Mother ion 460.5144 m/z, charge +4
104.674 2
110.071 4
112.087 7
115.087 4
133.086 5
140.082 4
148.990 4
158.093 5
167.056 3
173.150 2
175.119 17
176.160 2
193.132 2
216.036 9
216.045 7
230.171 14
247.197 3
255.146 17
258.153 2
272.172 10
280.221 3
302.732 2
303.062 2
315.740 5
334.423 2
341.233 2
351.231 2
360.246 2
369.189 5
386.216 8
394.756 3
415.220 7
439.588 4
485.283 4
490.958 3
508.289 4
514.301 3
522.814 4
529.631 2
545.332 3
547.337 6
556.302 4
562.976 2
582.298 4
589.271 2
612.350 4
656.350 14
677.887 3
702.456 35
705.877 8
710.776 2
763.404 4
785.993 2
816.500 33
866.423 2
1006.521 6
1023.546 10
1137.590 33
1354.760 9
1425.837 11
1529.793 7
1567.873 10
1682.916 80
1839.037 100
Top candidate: [+229.1629]-K[+229.1629]DNPNRGNVNPR, 99%
PTMs: a TMT 6/10/11-plex tag on the N-terminus and a TMT 6/10/11-plex tag on K1; Molecular formula: C71[13C]8H133N25[15N]2O23; Backbone bonds with an ion: 8 of 11; Order not fixed by the main ion series: K1-D2, P4-N5, G7-N8
Fragment ions: 175.119 -> y1, 272.172 -> y2, 386.216 -> y3, 485.283 -> y4, 656.350 -> y6, 1023.546 -> y9, 1137.590 -> y10, 702.456 -> b2, 816.500 -> b3, 514.301 -> b5++, 1354.760 -> b8, 677.887 -> b8++, 1567.873 -> b10, 158.093 -> y1-NH3, 255.146 -> y2-NH3, 369.189 -> y3-NH3, 582.298 -> y5-NH3, 1006.521 -> y9-NH3, 612.350 -> b7-NH3++, 1839.037 -> precursor, 112.087 -> immonium R-NH3, 230.171 -> cleaved tag

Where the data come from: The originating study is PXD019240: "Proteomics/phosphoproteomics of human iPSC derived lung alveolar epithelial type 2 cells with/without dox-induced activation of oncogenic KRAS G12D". Source organism: Homo sapiens. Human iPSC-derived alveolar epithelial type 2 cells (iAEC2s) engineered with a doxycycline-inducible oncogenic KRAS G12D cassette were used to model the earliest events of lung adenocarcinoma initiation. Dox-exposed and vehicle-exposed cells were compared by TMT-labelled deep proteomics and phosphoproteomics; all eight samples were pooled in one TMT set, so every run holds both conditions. Experimental condition: strain: iPSC line with NKX2-1 GFP and SFTPC tdTomato reporters; material: iPSC-derived alveolar epithelial type 2 cells; genotype: doxycycline-inducible KRAS G12D in AAVS1; extract: whole proteome; tmt mix: doxycycline vs vehicle. The enzyme used for digestion was trypsin. Instrument = Q Exactive HF-X. Multiply charged fragments may be listed at their singly charged m/z, since the data were charge-deconvoluted.